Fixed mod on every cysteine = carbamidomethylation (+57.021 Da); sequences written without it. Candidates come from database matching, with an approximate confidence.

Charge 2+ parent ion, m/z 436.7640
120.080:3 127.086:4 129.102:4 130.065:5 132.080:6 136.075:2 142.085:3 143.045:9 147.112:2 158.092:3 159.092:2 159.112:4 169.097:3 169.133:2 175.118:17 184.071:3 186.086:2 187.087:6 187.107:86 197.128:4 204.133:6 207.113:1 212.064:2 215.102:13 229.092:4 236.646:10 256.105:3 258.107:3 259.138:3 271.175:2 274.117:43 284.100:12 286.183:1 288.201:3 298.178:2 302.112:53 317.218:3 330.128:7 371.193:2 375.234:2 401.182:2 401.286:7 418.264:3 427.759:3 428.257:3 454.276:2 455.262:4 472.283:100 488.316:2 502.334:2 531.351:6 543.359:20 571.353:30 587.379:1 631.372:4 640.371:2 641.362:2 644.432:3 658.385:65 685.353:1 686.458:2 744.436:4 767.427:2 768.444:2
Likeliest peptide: NNLLTIGK
Match confidence: confident
Alternative assignments: n/a
Modified residues: none | Calculated mass: 871.5127 Da | Error: +0.8 ppm | Backbone bonds with an ion: 6 of 7 | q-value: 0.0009 | Taxon: Caenorhabditis elegans | Measured neutral mass: 871.513 Da
Annotation:
120.080 3 ?
127.086 4 ?
129.102 4 y1-H2O
130.065 5 ?
132.080 6 ?
136.075 2 ?
142.085 3 ?
143.045 9 ?
147.112 2 y1
158.092 3 ?
159.092 2 ?
159.112 4 ?
169.097 3 ?
169.133 2 ?
175.118 17 ?
184.071 3 ?
186.086 2 ?
187.087 6 ?
187.107 86 y2-NH3
197.128 4 ?
204.133 6 y2
207.113 1 ?
212.064 2 b2-NH3
215.102 13 ?
229.092 4 b2
236.646 10 ?
256.105 3 ?
258.107 3 ?
259.138 3 ?
271.175 2 ?
274.117 43 ?
284.100 12 ?
286.183 1 ?
288.201 3 ?
298.178 2 ?
302.112 53 ?
317.218 3 y3
330.128 7 ?
371.193 2 ?
375.234 2 ?
401.182 2 ?
401.286 7 ?
418.264 3 y4
427.759 3 p-H2O++
428.257 3 ?
454.276 2 ?
455.262 4 b4
472.283 100 ?
488.316 2 ?
502.334 2 ?
531.351 6 y5
543.359 20 ?
571.353 30 ?
587.379 1 ?
631.372 4 ?
640.371 2 ?
641.362 2 ?
644.432 3 y6
658.385 65 ?
685.353 1 ?
686.458 2 ?
744.436 4 ?
767.427 2 ?
768.444 2 ?

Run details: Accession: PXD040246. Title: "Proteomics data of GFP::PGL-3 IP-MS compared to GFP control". Species: Caenorhabditis elegans. The sample: material: embryos; treatment: heat stress (26 °C); extract: GFP-Trap immunoprecipitation. The proteins had been digested by trypsin. MS/MS on Orbitrap Exploris 480, fragmentation by HCD.